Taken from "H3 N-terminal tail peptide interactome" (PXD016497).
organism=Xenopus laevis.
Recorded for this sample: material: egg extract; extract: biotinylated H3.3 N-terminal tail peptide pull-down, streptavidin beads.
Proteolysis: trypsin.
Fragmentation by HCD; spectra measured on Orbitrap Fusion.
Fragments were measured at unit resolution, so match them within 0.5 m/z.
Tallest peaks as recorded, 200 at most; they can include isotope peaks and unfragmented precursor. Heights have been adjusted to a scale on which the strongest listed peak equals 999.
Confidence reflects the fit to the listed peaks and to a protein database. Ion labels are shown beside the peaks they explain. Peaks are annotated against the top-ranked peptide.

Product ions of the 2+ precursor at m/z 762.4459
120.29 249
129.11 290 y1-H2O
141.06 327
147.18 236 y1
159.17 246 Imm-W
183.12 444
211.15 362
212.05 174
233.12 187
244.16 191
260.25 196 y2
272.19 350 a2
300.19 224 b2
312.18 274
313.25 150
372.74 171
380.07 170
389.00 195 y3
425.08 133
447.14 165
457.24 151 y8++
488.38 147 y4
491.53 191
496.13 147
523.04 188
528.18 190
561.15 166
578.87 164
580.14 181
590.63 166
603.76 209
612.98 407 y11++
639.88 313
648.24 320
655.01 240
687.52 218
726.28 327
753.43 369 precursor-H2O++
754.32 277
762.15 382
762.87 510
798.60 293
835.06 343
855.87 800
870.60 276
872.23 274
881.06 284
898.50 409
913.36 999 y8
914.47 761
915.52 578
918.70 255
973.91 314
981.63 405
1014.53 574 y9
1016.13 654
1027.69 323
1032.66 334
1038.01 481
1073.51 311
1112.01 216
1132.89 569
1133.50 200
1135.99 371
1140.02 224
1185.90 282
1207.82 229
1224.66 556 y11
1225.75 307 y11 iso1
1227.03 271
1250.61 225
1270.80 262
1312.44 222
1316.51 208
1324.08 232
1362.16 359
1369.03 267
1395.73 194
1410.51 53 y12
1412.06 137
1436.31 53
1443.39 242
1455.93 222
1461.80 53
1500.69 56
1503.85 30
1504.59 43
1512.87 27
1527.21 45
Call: LWPLTPQSLVEIK (almost certain, 99%)
Mods: none; Elemental formula: C73H118N16O19; Monoisotopic mass: 1522.8759 Da; Precursor error: +0.9 ppm; Explained intensity: 21%; Cleavages seen: 8 of 12; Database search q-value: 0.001; Precursor neutral mass: 1522.877 Da; Residues whose order the peaks leave open: P3-L4, P6-L9